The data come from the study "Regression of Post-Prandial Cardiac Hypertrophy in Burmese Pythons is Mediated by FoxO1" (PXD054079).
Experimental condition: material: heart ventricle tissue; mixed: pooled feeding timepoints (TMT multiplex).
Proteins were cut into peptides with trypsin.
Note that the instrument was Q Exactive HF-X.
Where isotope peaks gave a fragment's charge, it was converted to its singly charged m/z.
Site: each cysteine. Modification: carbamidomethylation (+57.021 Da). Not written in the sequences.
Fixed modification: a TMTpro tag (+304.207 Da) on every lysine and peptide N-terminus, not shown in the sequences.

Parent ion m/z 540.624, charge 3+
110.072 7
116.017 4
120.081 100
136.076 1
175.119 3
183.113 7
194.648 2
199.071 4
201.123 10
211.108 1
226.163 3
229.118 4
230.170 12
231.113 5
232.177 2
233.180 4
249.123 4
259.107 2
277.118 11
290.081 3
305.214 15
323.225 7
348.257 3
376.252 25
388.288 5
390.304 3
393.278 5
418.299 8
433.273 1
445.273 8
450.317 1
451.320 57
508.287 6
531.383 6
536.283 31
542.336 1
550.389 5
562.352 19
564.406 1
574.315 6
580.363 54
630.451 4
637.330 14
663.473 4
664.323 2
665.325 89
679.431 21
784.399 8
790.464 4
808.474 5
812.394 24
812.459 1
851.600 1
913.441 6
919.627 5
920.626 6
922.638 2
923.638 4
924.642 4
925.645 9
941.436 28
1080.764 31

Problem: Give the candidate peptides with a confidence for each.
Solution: ACEFEVEK
Estimated probability: 99%
Other possibilities: none

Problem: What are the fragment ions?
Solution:
451.320  y(1)
226.163  y(1)(2+)
580.363  y(2)
679.431  y(3)
808.474  y(4)
376.252  b(1)
536.283  b(2)
665.325  b(3)
812.394  b(4)
941.436  b(5)
562.352  y(2)-H2O
790.464  y(4)-H2O
348.257  a(1)
508.287  a(2)
637.330  a(3)
784.399  a(4)
913.441  a(5)
201.123  internal-EV-CO
211.108  internal-EV-H2O
229.118  internal-EV
249.123  internal-EF-CO
259.107  internal-EF-H2O
277.118  internal-EF
290.081  internal-CE
120.081  immonium F
305.214  intact tag

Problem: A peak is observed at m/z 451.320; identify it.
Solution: What appears at m/z 451.320 is y(1), namely the last residue (K), charge 1+.

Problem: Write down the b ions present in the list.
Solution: b1, b2, b3, b4 and b5.

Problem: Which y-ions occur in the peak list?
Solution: y1, y2, y3 and y4.